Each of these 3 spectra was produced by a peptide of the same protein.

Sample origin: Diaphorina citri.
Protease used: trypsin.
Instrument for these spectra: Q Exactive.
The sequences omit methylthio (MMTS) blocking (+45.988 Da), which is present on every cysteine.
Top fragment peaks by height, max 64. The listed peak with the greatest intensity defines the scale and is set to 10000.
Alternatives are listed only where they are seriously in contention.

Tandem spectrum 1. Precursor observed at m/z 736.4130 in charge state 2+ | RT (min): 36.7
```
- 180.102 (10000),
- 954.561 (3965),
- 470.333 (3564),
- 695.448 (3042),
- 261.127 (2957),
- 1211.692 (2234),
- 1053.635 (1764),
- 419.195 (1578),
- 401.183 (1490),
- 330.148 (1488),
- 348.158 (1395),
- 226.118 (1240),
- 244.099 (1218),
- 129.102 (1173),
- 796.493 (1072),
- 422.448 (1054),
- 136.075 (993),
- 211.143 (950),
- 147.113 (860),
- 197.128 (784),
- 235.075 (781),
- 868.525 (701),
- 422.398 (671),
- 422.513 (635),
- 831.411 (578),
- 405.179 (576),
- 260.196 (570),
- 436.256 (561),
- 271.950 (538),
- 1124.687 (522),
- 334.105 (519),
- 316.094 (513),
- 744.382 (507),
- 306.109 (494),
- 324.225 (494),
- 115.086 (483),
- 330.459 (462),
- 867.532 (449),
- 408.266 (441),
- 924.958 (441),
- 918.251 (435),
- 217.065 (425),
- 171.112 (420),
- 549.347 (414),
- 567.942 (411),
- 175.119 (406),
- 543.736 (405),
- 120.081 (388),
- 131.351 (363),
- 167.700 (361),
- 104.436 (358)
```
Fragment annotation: 954.561: y9, 470.333: y4, 695.448: y6, 261.127: b2, 1211.692: y12, 1053.635: y10, 419.195: b4, 401.183: b4-H2O, 330.148: b3-H2O, 348.158: b3, 226.118: PQ internal, 129.102: y1-H2O, 796.493: y7, 211.143: PL internal, 147.113: y1, 197.128: b2-CH4SO, 235.075: M[+15.9949]S internal, 405.179: M[+15.9949]SAV internal, 260.196: y2, 436.256: PQPL internal, 324.225: PLL internal, 867.532: y8, 217.065: M[+15.9949]S-H2O internal, 171.112: AV internal
First choice: LM[+15.9949]SAVSATPQPLLK [confident, 99%]

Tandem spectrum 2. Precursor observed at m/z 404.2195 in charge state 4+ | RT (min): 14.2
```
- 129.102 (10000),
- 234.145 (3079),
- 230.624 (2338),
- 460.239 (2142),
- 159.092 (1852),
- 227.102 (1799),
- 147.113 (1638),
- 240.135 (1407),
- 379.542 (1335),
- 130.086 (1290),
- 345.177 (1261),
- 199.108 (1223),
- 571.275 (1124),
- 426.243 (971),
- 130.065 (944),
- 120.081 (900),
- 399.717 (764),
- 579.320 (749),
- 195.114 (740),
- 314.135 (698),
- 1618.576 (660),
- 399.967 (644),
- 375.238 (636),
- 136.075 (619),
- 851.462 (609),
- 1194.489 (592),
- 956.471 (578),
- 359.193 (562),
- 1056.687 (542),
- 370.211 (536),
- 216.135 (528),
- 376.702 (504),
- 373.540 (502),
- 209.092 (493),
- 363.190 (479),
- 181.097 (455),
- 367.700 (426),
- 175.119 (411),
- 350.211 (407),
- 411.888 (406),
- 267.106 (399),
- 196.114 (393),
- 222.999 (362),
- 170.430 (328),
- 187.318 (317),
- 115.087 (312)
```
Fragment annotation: 129.102: y1-H2O, 234.145: y2, 230.624: y4++, 460.239: y4, 159.092: imm. W, 147.113: y1, 240.135: b2-H2O, 130.086: y1-NH3, 345.177: y3-H2O, 571.275: y5-H2O, 314.135: PES internal, 399.967: prec-NH3++++, 359.193: y6++, 216.135: y2-H2O, 363.190: y3
First choice: EKKPEWVKEPESK [confident, 99%]

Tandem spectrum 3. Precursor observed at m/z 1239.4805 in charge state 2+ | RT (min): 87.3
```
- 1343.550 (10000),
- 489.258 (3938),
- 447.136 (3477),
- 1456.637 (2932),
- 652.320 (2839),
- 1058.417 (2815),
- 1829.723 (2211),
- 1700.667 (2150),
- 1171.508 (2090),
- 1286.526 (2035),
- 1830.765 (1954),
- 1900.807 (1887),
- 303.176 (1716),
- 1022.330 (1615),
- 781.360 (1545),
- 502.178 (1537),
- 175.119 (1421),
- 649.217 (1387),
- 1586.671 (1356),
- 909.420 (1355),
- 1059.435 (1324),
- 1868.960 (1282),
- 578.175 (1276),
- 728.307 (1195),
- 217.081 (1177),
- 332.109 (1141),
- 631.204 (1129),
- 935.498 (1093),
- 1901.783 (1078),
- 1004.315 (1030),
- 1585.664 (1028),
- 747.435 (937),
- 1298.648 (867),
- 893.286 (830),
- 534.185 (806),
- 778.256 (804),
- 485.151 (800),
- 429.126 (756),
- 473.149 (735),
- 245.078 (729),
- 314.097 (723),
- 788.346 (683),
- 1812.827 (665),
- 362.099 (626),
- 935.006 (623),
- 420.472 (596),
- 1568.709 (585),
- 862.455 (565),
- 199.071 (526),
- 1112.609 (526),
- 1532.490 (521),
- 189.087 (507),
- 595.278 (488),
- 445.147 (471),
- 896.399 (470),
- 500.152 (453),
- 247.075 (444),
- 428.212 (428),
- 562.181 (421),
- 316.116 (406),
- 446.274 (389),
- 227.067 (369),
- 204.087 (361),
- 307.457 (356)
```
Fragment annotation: 1343.550: y10, 489.258: y3, 447.136: b4, 1456.637: y11, 652.320: y4, 1058.417: y7, 1171.508: y8, 1286.526: y9, 303.176: y2, 1022.330: b9, 781.360: y5, 175.119: y1, 649.217: b6, 1586.671: y12 isotope, 909.420: y6, 578.175: b5, 217.081: b2, 332.109: b3, 631.204: b6-H2O, 1004.315: b9-H2O, 1585.664: y12, 893.286: b8, 778.256: b7, 429.126: b4-H2O, 245.078: ED internal, 314.097: b3-H2O, 362.099: DDM internal, 199.071: b2-H2O, 189.087: a2, 247.075: DM internal, 316.116: AED internal, 227.067: ED-H2O internal
First choice: DTDDMAEDEIGDLCQEYWQR [confident, 99%]

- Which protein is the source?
  Skin secretory protein xP2-like isoform X1 (LOC103514141, A0A1S3D9I6).

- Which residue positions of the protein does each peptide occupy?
  DTDDMAEDEIGDLCQEYWQR (100-119), EKKPEWVKEPESK (202-214), LMSAVSATPQPLLK (309-322).

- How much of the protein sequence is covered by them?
  Together they cover 47 out of 471 residues (10%).